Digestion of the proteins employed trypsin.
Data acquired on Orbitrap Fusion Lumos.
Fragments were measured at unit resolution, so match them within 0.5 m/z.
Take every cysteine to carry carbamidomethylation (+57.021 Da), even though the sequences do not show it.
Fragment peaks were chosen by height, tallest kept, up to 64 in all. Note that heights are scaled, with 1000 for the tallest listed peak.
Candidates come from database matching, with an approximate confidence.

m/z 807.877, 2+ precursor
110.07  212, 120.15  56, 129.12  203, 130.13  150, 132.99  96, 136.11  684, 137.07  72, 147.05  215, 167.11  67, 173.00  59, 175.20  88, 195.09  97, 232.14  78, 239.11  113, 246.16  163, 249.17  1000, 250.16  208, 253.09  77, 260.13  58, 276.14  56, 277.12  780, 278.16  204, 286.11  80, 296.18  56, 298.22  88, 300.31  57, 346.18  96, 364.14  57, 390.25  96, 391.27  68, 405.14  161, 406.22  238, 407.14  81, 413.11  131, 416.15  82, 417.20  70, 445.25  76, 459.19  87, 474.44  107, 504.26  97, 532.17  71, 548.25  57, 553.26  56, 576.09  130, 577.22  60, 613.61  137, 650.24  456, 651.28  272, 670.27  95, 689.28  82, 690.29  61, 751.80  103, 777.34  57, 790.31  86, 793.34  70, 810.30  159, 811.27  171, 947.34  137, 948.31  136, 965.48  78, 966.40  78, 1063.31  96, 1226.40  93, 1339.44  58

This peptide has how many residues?
Residues: 12.

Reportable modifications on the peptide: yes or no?
No modifications to list.

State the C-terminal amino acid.
Lysine (K).

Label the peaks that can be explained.
147.05 = y1, 246.16 = y2, 406.22 = y3, 650.24 = y5, 810.30 = y6, 947.34 = y7, 670.27 = y10²⁺, 751.80 = y11²⁺, 277.12 = b2, 390.25 = b3, 965.48 = b7, 129.12 = y1-H2O, 793.34 = y6-NH3, 260.13 = b2-NH3, 249.17 = a2, 777.34 = a6, 474.44 = y7²⁺ or b7-H2O²⁺, 110.07 = imm. H, 120.15 = imm. F, 136.11 = imm. Y, 407.14 = y3 isotope

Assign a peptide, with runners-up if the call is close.
LYIYDHCPFCVK
Probability correct: 0.99
Other possibilities: none found

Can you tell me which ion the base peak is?
For m/z 249.17, the assignment is a2: the first 2 residues (LY), charge 1+, minus CO.

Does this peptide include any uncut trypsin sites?
It has none.

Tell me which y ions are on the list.
y1, y2, y3, y5, y6, y7, y10 and y11.

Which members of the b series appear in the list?
b2, b3 and b7.